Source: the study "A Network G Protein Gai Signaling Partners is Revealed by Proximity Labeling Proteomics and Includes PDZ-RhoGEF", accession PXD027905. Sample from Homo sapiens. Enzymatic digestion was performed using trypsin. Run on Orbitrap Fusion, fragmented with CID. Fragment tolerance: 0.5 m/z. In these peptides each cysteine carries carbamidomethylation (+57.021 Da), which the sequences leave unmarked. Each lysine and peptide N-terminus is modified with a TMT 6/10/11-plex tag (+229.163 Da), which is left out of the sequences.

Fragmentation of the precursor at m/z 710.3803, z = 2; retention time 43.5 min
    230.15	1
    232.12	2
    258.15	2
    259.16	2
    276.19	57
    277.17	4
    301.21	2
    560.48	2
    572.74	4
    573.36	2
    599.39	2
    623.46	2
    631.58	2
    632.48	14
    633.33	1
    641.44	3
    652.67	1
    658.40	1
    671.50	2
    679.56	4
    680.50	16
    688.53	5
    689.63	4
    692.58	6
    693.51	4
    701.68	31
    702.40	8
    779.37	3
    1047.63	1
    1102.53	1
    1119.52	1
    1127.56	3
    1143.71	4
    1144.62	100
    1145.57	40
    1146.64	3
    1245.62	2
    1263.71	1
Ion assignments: 259.16 (y_2-NH3), 276.19 (y_2), 301.21 (b_1), 572.74 (b_8^2), 623.46 (b_4-H2O), 641.44 (b_4), 701.68 (parent-H2O^2), 779.37 (y_6), 1127.56 (b_8-NH3), 1144.62 (b_8), 1145.57 (b_8 13C), 1245.62 (b_9)
Interpretation: APSRPYQDTR (strong)
Mods: only the fixed ones | Monoisotopic mass: 1418.7469 Da | Mass error: -0.6 ppm | Explained intensity: 73% | Backbone bonds with an ion: 4 of 9 | From protein: Tight junction protein 2 (TJP2, Q9UDY2) | Measured neutral mass: 1418.746 Da | Residues the ladder does not order: P2-R4, P5-D8